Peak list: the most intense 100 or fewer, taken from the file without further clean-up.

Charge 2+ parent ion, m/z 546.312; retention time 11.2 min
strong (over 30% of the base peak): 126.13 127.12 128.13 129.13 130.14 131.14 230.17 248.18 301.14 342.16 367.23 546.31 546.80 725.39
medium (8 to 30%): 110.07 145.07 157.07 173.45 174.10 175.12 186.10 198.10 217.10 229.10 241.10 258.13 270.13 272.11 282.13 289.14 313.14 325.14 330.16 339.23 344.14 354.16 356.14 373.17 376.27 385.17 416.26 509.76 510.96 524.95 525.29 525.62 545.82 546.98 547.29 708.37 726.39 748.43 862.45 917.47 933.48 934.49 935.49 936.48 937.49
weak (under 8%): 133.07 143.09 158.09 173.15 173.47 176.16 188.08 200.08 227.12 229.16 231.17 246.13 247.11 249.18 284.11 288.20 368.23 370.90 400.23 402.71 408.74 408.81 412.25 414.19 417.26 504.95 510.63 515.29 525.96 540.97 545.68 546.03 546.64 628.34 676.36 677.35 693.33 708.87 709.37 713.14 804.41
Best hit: (tmt)-HPPDQIR - strong
Calculated mass: 1090.6086 Da | Share of listed intensity explained: 40% | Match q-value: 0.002
Fragment annotation:
110.07: immonium H
126.13: reporter
127.12: reporter
128.13: reporter
129.13: reporter
130.14: reporter
131.14: reporter
158.09: y1-NH3
175.12: y1
230.17: cleaved tag
231.17: cleaved tag isotope
288.20: y2
339.23: a1
367.23: b1
368.23: b1 isotope
402.71: b5^2+
416.26: y3
417.26: y3 isotope
546.31: precursor^2+
628.34: y5
676.36: b4
708.37: y6-NH3
709.37: y6-NH3 isotope
725.39: y6
726.39: y6 isotope
804.41: b5

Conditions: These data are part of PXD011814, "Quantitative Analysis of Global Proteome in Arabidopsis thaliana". Taxon: Arabidopsis thaliana. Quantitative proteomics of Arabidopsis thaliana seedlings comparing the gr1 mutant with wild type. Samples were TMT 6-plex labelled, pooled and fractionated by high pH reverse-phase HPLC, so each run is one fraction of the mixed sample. Sample details: material: seedling. Digestion of the proteins employed trypsin. Spectra were acquired by HCD fragmentation; the instrument was Q Exactive.